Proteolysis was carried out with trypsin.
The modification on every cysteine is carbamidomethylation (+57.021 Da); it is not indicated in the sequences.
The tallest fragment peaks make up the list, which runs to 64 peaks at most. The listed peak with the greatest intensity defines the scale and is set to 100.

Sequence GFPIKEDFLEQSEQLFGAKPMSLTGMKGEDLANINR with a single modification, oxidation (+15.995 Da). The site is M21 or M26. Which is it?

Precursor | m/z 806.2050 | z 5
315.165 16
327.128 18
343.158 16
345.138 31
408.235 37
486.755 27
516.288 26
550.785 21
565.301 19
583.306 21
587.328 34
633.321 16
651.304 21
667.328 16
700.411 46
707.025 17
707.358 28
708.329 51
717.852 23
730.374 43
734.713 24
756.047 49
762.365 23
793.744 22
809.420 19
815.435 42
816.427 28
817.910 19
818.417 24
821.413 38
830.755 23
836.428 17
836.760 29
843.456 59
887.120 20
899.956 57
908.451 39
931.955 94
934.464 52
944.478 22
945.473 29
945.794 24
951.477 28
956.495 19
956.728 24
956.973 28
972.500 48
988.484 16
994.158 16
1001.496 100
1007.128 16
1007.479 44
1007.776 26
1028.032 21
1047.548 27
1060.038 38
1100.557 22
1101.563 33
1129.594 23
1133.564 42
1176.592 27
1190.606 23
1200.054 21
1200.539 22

A fit to y12(2+) at 667.328, y13(2+) at 717.852 and y15(2+) at 817.910 is obtained with M26 and not with M21. The position is M26, as in GFPIKEDFLEQSEQLFGAKPMSLTGM(+15.99)KGEDLANINR.

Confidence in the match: near certain
Peak annotations: 315.165 int KGE, 327.128 int EQS-H2O, 345.138 int EQS, 516.288 y4, 565.301 y10(2+), 583.306 int PIKED, 587.328 y5, 667.328 y12(2+), 700.411 y6, 707.025 y20(3+), 707.358 y20(3+) iso1, 717.852 y13(2+), 730.374 int PIKEDF, 756.047 y21(3+), 793.744 y22(3+), 815.435 y7, 817.910 y15(2+), 818.417 y15(2+) iso1, 836.428 y23(3+), 836.760 y23(3+) iso1, 899.956 y17-CH4SO(2+), 908.451 y25(3+), 931.955 y17(2+), 934.464 b8, 944.478 y8, 994.158 y27(3+), 1001.496 y9, 1028.032 y20-CH4SO(2+), 1047.548 b9, 1060.038 y20(2+), 1101.563 y21-CH4SO(2+), 1129.594 y10, 1133.564 y21(2+), 1176.592 b10